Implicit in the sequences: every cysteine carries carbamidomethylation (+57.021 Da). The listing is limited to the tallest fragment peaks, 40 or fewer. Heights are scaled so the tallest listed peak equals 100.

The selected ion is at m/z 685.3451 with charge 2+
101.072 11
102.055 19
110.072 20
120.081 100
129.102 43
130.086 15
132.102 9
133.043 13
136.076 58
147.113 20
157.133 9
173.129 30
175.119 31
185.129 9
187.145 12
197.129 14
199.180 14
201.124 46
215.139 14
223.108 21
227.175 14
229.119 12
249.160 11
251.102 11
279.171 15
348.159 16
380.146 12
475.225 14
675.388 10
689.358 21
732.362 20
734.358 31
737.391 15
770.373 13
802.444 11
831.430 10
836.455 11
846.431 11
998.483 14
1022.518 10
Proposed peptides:
  SLM(+15.99)WVNKESFL [99%]
Modified residues: oxidation on M3; Theoretical neutral mass: 1368.6748 Da; Precursor mass error: +0.6 ppm; Share of listed intensity explained: 33%; Bond coverage: 6 of 10; Precursor neutral mass: 1368.676 Da; Order not fixed by the main ion series: S1-L2, N6-S9
Fragment ions: 132.102 = y1 | 279.171 = y2 | 737.391 = y6 | 836.455 = y7 | 201.124 = b2 | 348.159 = b3 | 173.129 = a2 | 102.055 = imm E | 120.081 = imm F

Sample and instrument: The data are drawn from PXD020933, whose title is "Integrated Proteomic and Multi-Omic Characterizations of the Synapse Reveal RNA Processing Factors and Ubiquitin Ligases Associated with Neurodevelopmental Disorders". Organisms in this study: Homo sapiens and Mus musculus. The proteins underwent trypsin digestion. Fragmentation was carried out by HCD, with Q Exactive as the instrument.